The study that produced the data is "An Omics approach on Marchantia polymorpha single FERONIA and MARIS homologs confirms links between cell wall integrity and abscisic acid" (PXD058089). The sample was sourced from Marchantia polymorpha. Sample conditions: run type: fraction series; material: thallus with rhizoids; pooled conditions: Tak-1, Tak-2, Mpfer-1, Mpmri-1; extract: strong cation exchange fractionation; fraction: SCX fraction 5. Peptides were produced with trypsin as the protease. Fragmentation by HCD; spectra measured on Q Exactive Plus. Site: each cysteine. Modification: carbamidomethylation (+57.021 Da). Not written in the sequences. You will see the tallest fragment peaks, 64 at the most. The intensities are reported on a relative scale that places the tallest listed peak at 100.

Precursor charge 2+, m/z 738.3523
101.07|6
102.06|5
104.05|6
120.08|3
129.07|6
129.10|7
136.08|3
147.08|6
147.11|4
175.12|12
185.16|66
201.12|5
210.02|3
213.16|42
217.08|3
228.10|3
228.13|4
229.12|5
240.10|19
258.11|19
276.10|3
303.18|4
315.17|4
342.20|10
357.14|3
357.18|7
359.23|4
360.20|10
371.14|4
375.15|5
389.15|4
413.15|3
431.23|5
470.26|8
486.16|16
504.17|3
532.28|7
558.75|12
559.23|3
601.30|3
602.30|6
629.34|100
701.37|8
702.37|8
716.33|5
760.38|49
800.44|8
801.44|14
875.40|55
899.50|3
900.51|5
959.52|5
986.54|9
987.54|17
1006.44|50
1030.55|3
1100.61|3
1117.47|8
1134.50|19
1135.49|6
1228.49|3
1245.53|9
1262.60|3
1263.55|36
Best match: IVEQMDMPTAGQR, probability 0.99
PTMs: none | Elemental formula: C60H102N18O21S2 | Monoisotopic mass: 1474.6908 Da | Explained intensity: 77% | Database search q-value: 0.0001 | Protein: RNA helicase (AXG93_3384s1470, A0A176WGC9) | Taxon: Marchantia polymorpha | Order taken from the database: I1-V2
Identified fragments:
* 175.12 = y(1)
* 303.18 = y(2)
* 360.20 = y(3)
* 431.23 = y(4)
* 532.28 = y(5)
* 629.34 = y(6)
* 315.17 = y(6)^2+
* 760.38 = y(7)
* 875.40 = y(8)
* 1006.44 = y(9)
* 1134.50 = y(10)
* 1263.55 = y(11)
* 213.16 = b(2)
* 342.20 = b(3)
* 470.26 = b(4)
* 601.30 = b(5)
* 716.33 = b(6)
* 1117.47 = y(10)-NH3
* 558.75 = y(10)-H2O^2+
* 1245.53 = y(11)-H2O
* 185.16 = a(2)
* 129.07 = internal AG
* 201.12 = internal VE-CO
* 229.12 = internal VE
* 240.10 = internal EQ-H2O
* 258.11 = internal EQ
* 357.18 = internal VEQ
* 371.14 = internal EQM-H2O
* 389.15 = internal EQM
* 504.17 = internal EQMD
* 101.07 = Q immonium
* 102.06 = E immonium
* 104.05 = M immonium
Further peaks fit a co-eluting peptide: ASSEISVVVANGNAR/2 at m/z 737.39, with b(4) 375.15, y(6) 602.30, y(7) 701.37, y(8) 800.44, y(9) 899.50, y(10) 986.54